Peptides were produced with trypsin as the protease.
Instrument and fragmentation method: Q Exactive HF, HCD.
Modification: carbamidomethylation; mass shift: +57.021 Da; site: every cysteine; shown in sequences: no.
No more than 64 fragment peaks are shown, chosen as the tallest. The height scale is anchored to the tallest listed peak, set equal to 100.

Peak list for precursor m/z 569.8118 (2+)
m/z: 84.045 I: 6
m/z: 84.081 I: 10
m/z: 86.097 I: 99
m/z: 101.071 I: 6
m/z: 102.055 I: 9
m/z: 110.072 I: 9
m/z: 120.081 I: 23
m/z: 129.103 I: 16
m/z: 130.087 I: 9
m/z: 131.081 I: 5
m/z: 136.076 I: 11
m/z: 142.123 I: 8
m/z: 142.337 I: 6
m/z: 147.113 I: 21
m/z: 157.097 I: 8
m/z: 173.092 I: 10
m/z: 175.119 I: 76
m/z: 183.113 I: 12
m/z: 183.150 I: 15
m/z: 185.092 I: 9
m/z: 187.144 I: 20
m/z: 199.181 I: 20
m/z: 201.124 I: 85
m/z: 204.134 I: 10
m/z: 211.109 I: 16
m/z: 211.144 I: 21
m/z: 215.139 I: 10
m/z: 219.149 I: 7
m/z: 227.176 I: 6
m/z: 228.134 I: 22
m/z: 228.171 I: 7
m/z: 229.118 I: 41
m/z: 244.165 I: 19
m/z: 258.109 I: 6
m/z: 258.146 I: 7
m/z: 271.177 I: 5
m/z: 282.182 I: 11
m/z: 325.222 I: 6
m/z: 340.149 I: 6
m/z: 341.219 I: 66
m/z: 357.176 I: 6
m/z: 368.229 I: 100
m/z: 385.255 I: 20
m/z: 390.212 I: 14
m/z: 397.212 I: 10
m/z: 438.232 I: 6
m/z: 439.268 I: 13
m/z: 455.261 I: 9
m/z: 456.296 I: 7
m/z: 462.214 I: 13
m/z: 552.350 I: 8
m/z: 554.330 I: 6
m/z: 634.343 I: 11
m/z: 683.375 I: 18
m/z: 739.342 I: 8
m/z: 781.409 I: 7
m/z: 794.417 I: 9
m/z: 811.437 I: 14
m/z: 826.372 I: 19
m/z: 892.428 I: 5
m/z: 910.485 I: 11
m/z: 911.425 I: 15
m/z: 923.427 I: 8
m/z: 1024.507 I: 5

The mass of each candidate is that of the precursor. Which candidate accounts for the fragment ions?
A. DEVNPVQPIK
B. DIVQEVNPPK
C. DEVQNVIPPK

B (DIVQEVNPPK).

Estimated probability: 0.99
Interpreted peaks:
m/z 84.045: Imm-E-H2O
m/z 84.081: Imm-K-NH3
m/z 86.097: Imm-L/I
m/z 101.071: Imm-Q
m/z 102.055: Imm-E
m/z 129.103: y1-H2O
m/z 130.087: y1-NH3
m/z 147.113: y1
m/z 201.124: a2
m/z 211.109: b2-H2O
m/z 229.118: b2
m/z 244.165: y2
m/z 341.219: y3
m/z 357.176: int(VQE)
m/z 397.212: y7-H2O++
m/z 438.232: b4-H2O
m/z 455.261: y4
m/z 554.330: y5
m/z 683.375: y6
m/z 811.437: y7